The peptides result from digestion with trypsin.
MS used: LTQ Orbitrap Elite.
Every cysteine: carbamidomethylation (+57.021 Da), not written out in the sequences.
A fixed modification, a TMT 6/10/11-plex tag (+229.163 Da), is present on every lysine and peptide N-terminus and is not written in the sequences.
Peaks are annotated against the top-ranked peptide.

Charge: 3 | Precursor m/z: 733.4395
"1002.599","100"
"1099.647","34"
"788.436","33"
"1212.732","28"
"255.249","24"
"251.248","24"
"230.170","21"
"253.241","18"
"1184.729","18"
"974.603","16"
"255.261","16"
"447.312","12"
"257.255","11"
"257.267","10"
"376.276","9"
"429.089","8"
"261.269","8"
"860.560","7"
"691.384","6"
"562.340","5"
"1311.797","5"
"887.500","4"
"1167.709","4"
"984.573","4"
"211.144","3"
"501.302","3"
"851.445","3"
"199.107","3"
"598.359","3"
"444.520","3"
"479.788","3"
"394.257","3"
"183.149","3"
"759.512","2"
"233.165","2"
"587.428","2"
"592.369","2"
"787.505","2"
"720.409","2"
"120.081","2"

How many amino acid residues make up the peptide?
14 residues in total.

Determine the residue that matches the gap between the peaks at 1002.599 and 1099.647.
Measured gap 97.048 versus residue mass 97.053: a match to proline (P).

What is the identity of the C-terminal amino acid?
Residue: lysine (K).

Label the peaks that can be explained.
1002.60 b5, 1099.65 b6, 788.44 y5, 1212.73 b7, 230.17 intact tag, 974.60 a5, 447.31 y2, 376.28 y1, 691.38 y4, 562.34 y3, 1311.80 b8, 887.50 y6, 984.57 b5-H2O, 211.14 int. PL, 598.36 b7-NH3++, 394.26 b3++, 183.15 int. PL-CO, 759.51 a3, 587.43 b1, 787.51 b3

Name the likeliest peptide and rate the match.
1) KEATNPLVVPEDAK 0.99